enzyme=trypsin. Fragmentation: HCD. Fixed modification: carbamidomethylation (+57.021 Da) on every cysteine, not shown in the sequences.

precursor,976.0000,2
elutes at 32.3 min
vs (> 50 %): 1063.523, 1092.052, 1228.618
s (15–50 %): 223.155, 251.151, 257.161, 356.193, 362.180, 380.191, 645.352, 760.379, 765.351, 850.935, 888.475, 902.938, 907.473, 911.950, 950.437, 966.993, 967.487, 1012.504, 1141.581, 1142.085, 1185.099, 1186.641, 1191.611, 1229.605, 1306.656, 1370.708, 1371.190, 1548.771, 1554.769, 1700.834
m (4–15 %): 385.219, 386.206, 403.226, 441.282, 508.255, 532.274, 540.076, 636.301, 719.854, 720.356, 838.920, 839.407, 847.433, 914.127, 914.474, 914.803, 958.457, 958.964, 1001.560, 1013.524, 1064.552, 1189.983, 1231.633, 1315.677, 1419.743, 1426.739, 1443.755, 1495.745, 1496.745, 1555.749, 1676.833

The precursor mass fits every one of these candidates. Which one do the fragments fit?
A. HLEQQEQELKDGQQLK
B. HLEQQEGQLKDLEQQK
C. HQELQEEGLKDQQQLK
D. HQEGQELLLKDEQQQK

Final answer: B, HLEQQEGQLKDLEQQK. b and y ions matched in the spectrum: 12 for A, 26 for B, 8 for C and 6 for D.

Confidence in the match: high
Fragment ions:
* 403.226 = y3
* 532.274 = y4
* 645.352 = y5
* 760.379 = y6
* 888.475 = y7
* 1001.560 = y8
* 1186.641 = y10
* 1315.677 = y11
* 1443.755 = y12
* 1700.834 = y14
* 850.935 = y14^2
* 907.473 = y15^2
* 251.151 = b2
* 380.191 = b3
* 508.255 = b4
* 636.301 = b5
* 765.351 = b6
* 950.437 = b8
* 1063.523 = b9
* 1191.611 = b10
* 1306.656 = b11
* 1419.743 = b12
* 1548.771 = b13
* 1676.833 = b14
* 838.920 = b14^2
* 902.938 = b15^2
* 257.161 = y2-H2O
* 385.219 = y3-H2O
* 386.206 = y3-NH3
* 1426.739 = y12-NH3
* 1554.769 = y13-NH3
* 362.180 = b3-H2O
* 223.155 = a2
* 966.993 = precursor-H2O^2
* 967.487 = precursor-NH3^2